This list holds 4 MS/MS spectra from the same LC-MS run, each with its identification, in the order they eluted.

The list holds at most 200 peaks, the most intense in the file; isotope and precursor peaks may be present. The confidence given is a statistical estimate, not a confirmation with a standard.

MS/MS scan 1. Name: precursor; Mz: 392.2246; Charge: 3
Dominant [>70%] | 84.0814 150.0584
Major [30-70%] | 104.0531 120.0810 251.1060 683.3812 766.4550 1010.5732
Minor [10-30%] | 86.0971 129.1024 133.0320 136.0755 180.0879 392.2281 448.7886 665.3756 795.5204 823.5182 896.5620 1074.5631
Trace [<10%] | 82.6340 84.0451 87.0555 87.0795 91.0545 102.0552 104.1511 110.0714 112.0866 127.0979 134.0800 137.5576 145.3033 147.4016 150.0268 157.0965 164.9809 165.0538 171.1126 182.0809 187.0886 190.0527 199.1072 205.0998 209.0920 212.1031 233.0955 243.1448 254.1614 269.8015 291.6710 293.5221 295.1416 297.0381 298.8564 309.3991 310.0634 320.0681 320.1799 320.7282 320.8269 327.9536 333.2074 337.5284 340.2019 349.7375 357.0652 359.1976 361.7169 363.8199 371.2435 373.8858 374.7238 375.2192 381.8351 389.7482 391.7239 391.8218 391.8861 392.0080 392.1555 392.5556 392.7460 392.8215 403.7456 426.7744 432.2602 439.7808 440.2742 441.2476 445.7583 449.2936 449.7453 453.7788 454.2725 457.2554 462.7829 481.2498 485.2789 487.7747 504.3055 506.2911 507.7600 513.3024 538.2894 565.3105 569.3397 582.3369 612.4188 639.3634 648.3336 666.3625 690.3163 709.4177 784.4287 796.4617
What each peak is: 84.0814 = immonium K-NH3; 150.0584 = y1; 683.3812 = b6; 251.1060 = y2; 104.0531 = immonium M; 665.3756 = b6-H2O; 86.0971 = immonium L/I; 666.3625 = b6-NH3; 462.7829 = b8²⁺; 171.1126 = a2; 454.2725 = b8-NH3²⁺; 199.1072 = b2; 569.3397 = b5; 87.0555 = immonium N; 233.0955 = y2-H2O; 441.2476 = b4; 453.7788 = b8-H2O²⁺; 582.3369 = internal PNKKN; 485.2789 = internal NKKN; 513.3024 = b9²⁺; 504.3055 = b9-H2O²⁺; 295.1416 = b3-H2O; 359.1976 = y6-NH3²⁺
Proposed sequence: TPNKKNKITM
Certainty: high
Runners-up: -

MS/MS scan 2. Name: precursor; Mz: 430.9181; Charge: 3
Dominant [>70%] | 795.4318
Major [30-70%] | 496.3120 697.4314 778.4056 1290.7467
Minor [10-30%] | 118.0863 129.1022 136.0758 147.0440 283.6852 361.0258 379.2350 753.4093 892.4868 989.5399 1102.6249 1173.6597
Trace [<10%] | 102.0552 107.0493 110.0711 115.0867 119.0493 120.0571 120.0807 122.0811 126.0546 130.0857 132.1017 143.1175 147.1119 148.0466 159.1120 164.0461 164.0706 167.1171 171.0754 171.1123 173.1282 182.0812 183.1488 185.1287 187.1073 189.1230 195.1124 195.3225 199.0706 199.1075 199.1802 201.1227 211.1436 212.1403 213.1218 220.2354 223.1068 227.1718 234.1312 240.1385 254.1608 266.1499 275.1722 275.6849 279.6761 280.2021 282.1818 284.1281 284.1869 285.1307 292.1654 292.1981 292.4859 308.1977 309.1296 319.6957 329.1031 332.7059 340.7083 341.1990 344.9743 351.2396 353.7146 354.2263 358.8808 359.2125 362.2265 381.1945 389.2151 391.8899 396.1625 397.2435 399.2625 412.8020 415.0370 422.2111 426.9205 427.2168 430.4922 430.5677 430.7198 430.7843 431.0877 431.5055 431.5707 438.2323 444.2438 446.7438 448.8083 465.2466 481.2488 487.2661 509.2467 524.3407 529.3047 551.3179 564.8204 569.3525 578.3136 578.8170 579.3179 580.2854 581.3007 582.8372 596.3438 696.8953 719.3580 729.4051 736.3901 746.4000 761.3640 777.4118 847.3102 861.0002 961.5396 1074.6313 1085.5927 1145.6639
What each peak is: 795.4318 = b6; 778.4056 = b6-NH3; 496.3120 = y5; 1290.7467 = parent; 989.5399 = b8; 1102.6249 = b9; 892.4868 = b7; 118.0863 = y1; 379.2350 = internal PPLA; 283.6852 = b4²⁺; 1173.6597 = b10; 1074.6313 = a9; 1145.6639 = a10; 308.1977 = internal PPL; 189.1230 = y2; 389.2151 = b6-H2O²⁺; 1085.5927 = b9-NH3; 736.3901 = internal PRRNDP; 340.7083 = b5²⁺; 961.5396 = a8; 399.2625 = y4; 275.1722 = b4-NH3²⁺; 578.8170 = b10-NH3²⁺; 438.2323 = b7-NH3²⁺; 211.1436 = internal PL; 195.1124 = internal PP; 167.1171 = internal PP-CO; 183.1488 = internal PL-CO; 282.1818 = internal PLA; 254.1608 = b2; 171.1123 = y2-H2O; 185.1287 = internal LA; 446.7438 = b7²⁺; 284.1869 = b4²⁺ M+1; 579.3179 = b10-NH3²⁺ M+1
Proposed sequence: RPRRNDPPLAV
Certainty: high
Runners-up: -

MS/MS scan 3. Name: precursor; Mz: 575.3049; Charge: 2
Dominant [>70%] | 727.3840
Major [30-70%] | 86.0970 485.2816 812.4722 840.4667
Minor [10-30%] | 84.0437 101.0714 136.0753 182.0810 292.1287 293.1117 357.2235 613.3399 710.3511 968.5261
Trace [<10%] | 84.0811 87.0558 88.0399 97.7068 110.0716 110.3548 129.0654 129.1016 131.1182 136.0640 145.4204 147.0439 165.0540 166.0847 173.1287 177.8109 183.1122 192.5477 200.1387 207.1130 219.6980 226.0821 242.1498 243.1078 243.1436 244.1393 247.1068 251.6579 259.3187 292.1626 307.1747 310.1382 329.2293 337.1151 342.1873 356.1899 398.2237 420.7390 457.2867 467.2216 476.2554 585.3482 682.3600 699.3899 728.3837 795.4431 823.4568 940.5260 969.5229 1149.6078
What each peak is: 727.3840 = b6; 812.4722 = a7; 86.0970 = immonium L/I; 840.4667 = b7; 485.2816 = b4; 613.3399 = b5; 292.1287 = y2-H2O; 182.0810 = y1; 293.1117 = y2-NH3; 968.5261 = b8; 101.0714 = immonium Q; 136.0753 = immonium Y; 357.2235 = b3; 84.0437 = immonium Q-NH3; 710.3511 = b6-NH3; 699.3899 = a6; 420.7390 = b7²⁺; 307.1747 = b5²⁺; 87.0558 = immonium N; 310.1382 = y2; 940.5260 = a8; 243.1436 = b4²⁺; 242.1498 = internal IQ; 243.1078 = internal QN; 476.2554 = b8-NH3²⁺; 457.2867 = a4; 585.3482 = a5; 329.2293 = a3; 356.1899 = internal QNI; 969.5229 = b8 M+1; 244.1393 = b2; 728.3837 = b6 M+1
Proposed sequence: RSIQQNIQY
Certainty: high
Runners-up: -

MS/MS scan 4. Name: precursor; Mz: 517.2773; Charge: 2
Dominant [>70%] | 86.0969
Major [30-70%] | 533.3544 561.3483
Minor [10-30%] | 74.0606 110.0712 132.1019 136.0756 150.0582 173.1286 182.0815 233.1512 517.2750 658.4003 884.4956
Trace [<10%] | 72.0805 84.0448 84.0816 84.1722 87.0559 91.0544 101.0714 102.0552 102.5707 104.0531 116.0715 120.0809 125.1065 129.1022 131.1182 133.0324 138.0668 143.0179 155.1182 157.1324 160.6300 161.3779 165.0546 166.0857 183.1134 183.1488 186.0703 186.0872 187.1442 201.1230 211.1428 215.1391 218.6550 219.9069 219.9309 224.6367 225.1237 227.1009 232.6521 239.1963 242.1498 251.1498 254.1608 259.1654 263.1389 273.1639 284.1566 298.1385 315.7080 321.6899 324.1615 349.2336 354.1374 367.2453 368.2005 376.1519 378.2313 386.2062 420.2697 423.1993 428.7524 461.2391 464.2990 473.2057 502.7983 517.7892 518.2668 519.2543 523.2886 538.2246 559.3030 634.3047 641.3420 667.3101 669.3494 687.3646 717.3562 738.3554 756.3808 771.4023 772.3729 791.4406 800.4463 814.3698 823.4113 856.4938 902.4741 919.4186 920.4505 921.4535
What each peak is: 86.0969 = immonium L/I; 533.3544 = a5; 561.3483 = b5; 658.4003 = b6; 884.4956 = b8; 517.2750 = parent²⁺; 150.0582 = y1; 232.6521 = b4²⁺; 104.0531 = immonium M; 473.2057 = y4; 464.2990 = b4; 367.2453 = b3; 84.0448 = immonium E-H2O; 823.4113 = y7; 102.0552 = immonium E; 667.3101 = y6; 376.1519 = y3; 349.2336 = b3-H2O; 378.2313 = b7²⁺; 183.1488 = a2; 211.1428 = b2
Proposed sequence: LPRPPPPEM
Certainty: high
Runners-up: -

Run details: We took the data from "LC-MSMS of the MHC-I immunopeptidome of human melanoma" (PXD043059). Taxonomy: Homo sapiens. Recorded for this sample: extract: MHC class I immunoprecipitated peptides. Enzyme field: none; sample not digested. The instrument in this experiment was orbitrap.